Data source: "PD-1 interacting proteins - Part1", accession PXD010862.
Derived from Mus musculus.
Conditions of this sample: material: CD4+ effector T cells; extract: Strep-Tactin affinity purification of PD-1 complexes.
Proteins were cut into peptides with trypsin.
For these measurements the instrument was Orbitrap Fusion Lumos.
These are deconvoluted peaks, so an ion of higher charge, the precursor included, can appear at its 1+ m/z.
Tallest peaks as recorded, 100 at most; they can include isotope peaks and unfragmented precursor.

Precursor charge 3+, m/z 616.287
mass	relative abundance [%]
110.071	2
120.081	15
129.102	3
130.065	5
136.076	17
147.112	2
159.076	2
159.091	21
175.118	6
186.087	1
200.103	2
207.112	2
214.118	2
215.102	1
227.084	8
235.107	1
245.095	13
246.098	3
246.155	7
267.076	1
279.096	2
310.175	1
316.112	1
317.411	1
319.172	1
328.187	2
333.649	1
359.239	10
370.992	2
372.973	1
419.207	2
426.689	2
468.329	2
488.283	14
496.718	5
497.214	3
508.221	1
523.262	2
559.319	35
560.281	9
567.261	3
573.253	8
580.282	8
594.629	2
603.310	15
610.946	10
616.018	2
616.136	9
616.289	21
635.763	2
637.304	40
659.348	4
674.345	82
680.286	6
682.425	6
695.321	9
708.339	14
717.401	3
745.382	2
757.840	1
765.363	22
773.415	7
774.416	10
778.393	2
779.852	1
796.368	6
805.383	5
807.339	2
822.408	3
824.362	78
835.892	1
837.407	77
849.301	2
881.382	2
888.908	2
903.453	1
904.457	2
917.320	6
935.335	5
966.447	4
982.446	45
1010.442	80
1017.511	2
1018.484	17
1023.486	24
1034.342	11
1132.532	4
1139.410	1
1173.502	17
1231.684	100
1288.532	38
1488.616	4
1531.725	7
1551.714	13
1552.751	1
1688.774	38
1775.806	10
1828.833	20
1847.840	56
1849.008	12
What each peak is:
110.07,Imm-H
136.08,Imm-Y
159.08,b2
159.09,Imm-W
175.12,y1
246.16,y2
279.10,int. YD
316.11,int. DAE
359.24,y3
419.21,y7^2
488.28,y4
496.72,b8-18^2
559.32,y5
567.26,b5
616.29,prec^3
635.76,b10-18^2
674.35,y6
680.29,b11^2
695.32,b6
796.37,a7
807.34,b7-17
824.36,b7
835.89,y13-18^2
837.41,y7
982.45,a8
1010.44,b8
1023.49,y8
1173.50,b9
1288.53,b10
1488.62,b12
1551.71,y12
1688.77,y13
1775.81,y14
Putative IDs: {"ASHRDQEWYDAEIAR": 0.99}
Modified residues: none
Chemical formula: C79H115N25O27
Intensity explained: 57%
Bond coverage: 13 of 14
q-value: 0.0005